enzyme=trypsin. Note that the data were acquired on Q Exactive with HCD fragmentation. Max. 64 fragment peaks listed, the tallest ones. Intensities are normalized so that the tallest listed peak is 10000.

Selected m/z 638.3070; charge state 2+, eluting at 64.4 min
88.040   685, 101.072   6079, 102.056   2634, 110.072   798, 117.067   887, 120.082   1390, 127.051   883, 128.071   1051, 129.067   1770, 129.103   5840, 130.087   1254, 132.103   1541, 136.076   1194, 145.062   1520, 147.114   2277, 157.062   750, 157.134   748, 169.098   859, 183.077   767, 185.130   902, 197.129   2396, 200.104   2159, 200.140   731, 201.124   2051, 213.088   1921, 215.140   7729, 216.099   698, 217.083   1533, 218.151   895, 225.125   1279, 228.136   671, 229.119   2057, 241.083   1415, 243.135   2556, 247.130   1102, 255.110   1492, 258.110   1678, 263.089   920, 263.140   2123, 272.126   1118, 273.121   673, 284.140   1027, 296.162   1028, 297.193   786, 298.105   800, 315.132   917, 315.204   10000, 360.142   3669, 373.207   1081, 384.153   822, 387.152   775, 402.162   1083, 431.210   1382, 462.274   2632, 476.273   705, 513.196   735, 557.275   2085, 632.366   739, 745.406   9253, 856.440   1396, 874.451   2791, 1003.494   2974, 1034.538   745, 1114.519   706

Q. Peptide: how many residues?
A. Residues: 11.

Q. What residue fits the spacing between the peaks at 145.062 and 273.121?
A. They sit 128.059 apart, and that matches glutamine (Q) (residue mass 128.059).

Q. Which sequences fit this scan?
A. GSQEEPWFPAK, 99%

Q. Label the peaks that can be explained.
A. 147.114 [y1], 218.151 [y2], 315.204 [y3], 462.274 [y4], 745.406 [y6], 373.207 [y6^2+], 874.451 [y7], 1003.494 [y8], 145.062 [b2], 273.121 [b3], 402.162 [b4], 129.103 [y1-H2O], 130.087 [y1-NH3], 200.140 [y2-H2O], 201.124 [y2-NH3], 297.193 [y3-H2O], 856.440 [y7-H2O], 1114.519 [y9-NH3], 557.275 [y9-H2O^2+], 127.051 [b2-H2O], 255.110 [b3-H2O], 384.153 [b4-H2O], 513.196 [b5-H2O], 117.067 [a2], 169.098 [internal PA], 216.099 [internal SQ], 258.110 [internal QE], 284.140 [internal PW], 387.152 [internal QEE], 431.210 [internal PWF], 101.072 [immonium Q], 102.056 [immonium E], 120.082 [immonium F]

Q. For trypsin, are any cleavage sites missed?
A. Missed cleavages: none.

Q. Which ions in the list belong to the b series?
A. b2, b3 and b4.